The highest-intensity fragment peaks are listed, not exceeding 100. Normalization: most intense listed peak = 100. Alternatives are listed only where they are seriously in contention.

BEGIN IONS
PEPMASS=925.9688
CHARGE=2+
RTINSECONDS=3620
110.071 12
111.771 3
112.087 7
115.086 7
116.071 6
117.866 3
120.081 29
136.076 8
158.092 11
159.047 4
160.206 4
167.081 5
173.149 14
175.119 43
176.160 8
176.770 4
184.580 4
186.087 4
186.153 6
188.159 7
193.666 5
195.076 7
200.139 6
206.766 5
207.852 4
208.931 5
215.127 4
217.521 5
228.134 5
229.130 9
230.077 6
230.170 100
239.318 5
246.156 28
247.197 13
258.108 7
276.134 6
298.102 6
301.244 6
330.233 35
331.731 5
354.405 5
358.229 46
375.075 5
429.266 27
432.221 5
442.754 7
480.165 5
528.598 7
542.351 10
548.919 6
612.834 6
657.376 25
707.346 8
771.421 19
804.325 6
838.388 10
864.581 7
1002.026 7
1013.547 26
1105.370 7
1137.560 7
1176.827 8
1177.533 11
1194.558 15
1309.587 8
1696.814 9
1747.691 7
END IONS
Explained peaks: 112.087 is R-NH3 immonium, 120.081 is F immonium, 158.092 is y1-NH3, 175.119 is y1, 186.087 is int QG, 200.139 is int NL-CO, 228.134 is int NL, 229.130 is y2-NH3, 230.077 is int DN, 230.170 is intact tag, 246.156 is y2, 258.108 is int GEA, 276.134 is int FQ, 330.233 is a1, 358.229 is b1, 429.266 is b2, 432.221 is y4, 542.351 is b3, 657.376 is b4, 707.346 is y6, 771.421 is b5, 838.388 is y7, 1013.547 is b7, 1177.533 is y10-NH3, 1194.558 is y10, 1309.587 is y11
First choice: [+229.1629]-QALDNLEMFQGEAR
Probability correct: 0.99
Runners-up: -
Formula: C76[13C]4H128N21[15N]O26S | Error: +1.9 ppm | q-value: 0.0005

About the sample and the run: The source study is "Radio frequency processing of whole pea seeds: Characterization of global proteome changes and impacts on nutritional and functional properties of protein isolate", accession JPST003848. Organism: Lathyrus oleraceus subsp. oleraceus. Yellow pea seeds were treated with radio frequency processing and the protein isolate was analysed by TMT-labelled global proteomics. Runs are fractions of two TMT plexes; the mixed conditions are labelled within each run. Sample details: material: seed protein isolate. The digest was prepared with trypsin. Data were collected with HCD fragmentation on Q Exactive.